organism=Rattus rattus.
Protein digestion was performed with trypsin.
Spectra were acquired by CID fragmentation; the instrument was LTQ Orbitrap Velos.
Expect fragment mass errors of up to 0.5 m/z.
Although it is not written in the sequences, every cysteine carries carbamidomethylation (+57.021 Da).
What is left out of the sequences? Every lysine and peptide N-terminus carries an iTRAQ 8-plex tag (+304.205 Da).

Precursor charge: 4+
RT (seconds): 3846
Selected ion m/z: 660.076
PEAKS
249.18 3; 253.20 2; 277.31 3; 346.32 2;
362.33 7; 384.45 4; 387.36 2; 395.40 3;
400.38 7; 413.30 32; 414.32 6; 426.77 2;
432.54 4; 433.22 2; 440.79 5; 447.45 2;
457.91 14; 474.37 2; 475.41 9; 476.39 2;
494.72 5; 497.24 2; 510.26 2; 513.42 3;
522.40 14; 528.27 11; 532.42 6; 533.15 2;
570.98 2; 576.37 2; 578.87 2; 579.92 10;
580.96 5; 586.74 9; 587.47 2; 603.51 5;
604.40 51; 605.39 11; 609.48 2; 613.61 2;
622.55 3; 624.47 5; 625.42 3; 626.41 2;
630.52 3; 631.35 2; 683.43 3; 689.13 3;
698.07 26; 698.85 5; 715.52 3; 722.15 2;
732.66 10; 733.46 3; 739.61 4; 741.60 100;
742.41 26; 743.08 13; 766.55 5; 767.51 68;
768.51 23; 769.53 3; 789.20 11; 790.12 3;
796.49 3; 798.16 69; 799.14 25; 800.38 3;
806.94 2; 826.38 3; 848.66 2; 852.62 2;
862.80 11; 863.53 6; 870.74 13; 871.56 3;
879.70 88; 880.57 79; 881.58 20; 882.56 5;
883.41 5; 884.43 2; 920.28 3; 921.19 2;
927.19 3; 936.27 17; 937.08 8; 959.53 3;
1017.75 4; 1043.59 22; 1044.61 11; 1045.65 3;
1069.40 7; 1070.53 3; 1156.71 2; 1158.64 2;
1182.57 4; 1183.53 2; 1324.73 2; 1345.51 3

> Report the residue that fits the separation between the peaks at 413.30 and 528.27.
They sit 114.97 apart, and that matches aspartate (D) (residue mass 115.03).

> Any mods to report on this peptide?
None.

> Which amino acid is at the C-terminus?
Residue: arginine (R).

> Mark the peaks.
{"362.33": "b(1)", "413.30": "y(3)", "414.32": "y(3) isotope", "457.91": "y(7)++", "475.41": "b(2)", "476.39": "b(2) isotope", "522.40": "y(8)++ or b(6)++", "528.27": "y(4)", "579.92": "y(9)++", "586.74": "y(14)+++", "604.40": "b(3)", "605.39": "b(3) isotope", "698.07": "y(11)++", "741.60": "y(12)++", "767.51": "b(4)", "768.51": "b(4) isotope", "789.20": "b(11)-H2O++ or y(13)-H2O++", "798.16": "b(11)++ or y(13)++", "862.80": "b(12)++", "879.70": "y(14)++", "936.27": "y(15)++", "1043.59": "b(6) or y(8)", "1156.71": "b(7)"}

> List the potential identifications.
GLEYLYLSVHDEDRDDHTR
Probability: 99%

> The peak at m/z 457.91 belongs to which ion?
m/z 457.91 = y(7)++; the last 7 residues (DRDDHTR), charge 2+.

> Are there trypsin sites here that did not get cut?
1 missed, following R14.